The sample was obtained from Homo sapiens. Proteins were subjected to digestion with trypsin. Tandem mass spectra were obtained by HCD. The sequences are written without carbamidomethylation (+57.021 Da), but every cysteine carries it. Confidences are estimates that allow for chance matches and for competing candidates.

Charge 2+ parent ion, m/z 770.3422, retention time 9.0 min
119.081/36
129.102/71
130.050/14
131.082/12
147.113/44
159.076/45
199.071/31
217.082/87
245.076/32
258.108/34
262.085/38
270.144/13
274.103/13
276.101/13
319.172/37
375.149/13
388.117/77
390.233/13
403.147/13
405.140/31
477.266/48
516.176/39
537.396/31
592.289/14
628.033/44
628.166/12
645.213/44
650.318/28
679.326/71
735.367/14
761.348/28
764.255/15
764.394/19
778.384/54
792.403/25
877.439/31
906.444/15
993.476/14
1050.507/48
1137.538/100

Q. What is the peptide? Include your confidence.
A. TGN[+0.9840]ESGSNLSDSGSVK - 99%

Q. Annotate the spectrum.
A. y1-H2O at 129.102; a2 at 131.082; y1 at 147.113; b2 at 159.076; b3 at 274.103; a4 at 375.149; y4 at 390.233; b4 at 403.147; y5 at 477.266; y6 at 592.289; y7 at 679.326; y8 at 792.403; y9 at 906.444; y10 at 993.476; y11 at 1050.507; y12 at 1137.538